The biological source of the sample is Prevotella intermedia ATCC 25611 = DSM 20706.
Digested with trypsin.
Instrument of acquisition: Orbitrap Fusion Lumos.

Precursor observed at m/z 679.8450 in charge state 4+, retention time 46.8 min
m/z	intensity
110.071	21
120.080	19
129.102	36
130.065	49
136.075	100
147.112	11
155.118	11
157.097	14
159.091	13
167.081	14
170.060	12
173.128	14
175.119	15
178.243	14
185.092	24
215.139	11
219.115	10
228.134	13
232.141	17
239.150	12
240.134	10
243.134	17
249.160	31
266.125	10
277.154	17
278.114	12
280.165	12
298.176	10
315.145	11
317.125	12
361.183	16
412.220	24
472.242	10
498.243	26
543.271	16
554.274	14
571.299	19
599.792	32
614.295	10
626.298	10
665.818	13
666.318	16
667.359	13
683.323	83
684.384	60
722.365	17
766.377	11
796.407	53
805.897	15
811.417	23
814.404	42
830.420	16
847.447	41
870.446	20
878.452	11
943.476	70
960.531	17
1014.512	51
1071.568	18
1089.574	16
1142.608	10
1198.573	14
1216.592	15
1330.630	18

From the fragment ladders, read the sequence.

Taking the precursor at m/z 679.8450 with its charge of 4+, we get a neutral mass of 2715.351 Da.

Series: y; read from: C-terminus; start: water plus a proton (19.018):
y1 175.119: +156.101 = R
y2 232.141: +57.022 = G
y3 361.183: +129.042 = E
y4 498.243: +137.060 = H
y5 626.298: +128.055 = Q
y6 683.323: +57.025 = G
y7 796.407: +113.084 = L/I
y8 943.476: +147.069 = F
y9 1014.512: +71.036 = A
y? 1216.592: +202.080 = possibly A + M, or T + T (order not shown)
y? 1330.630: +114.038 = N
Taking the last y ion from MH+ leaves 1385.73 = an unresolved gap

b ions in order from the N-terminus, measured from a proton (1.007):
b? 571.299: +570.292 = an unresolved gap
b? 684.384: +113.085 = L/I
b? 847.447: +163.063 = Y
b? 960.531: +113.084 = L/I
b? 1089.574: +129.043 = E

Given the precursor mass, the b ion at 1089.574 and the y ion at 1330.630 break bonds that are 297.16 apart: an unresolved gap

Together the steps give [570.292 Da]LYLE[297.16 Da]N[202.080 Da]AFLGQHEGR, with each open stretch written as its mass. I and L are not distinguished.

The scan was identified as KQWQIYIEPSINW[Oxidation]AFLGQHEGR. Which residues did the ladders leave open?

- KQWQ: calculated 570.291, observed 570.292
- PSI: calculated 297.169, observed 297.16
- W[Oxidation]: calculated 202.074, observed 202.080
The whole peptide comes to 2715.356 Da, against 2715.351 measured.

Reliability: very likely, 90%
Peak annotations: {"110.071": "imm. H", "120.080": "b2-H2O²⁺", "136.075": "imm. Y", "157.097": "int(PS-CO)", "159.091": "imm. W", "167.081": "int(PS-H2O)", "175.119": "y1", "185.092": "int(PS)", "215.139": "int(IE-CO)", "219.115": "int(AF)", "228.134": "int(IN)", "232.141": "y2", "239.150": "b2-H2O", "240.134": "b2-NH3", "243.134": "int(IE)", "249.160": "int(IY-CO)", "266.125": "int(QH)", "277.154": "int(IY)", "280.165": "int(PSI-H2O)", "298.176": "int(PSI)", "315.145": "int(QW)", "317.125": "int(NW[Oxidation])", "361.183": "y3", "412.220": "int(PSIN)", "472.242": "y8²⁺", "498.243": "y4", "543.271": "y14³⁺", "554.274": "b4-NH3", "571.299": "b4", "599.792": "y10-H2O²⁺", "614.295": "int(PSINW[Oxidation])", "626.298": "y5", "665.818": "y11²⁺", "666.318": "y11²⁺ iso1", "667.359": "b5-NH3", "683.323": "y6", "684.384": "b5", "722.365": "y12²⁺", "796.407": "y7", "805.897": "y14-NH3²⁺", "814.404": "y14²⁺", "830.420": "b6-NH3", "847.447": "b6", "878.452": "b14-H2O²⁺", "943.476": "y8", "960.531": "b7", "1014.512": "y9", "1071.568": "b8-H2O", "1089.574": "b8", "1198.573": "y10-H2O", "1216.592": "y10", "1330.630": "y11"}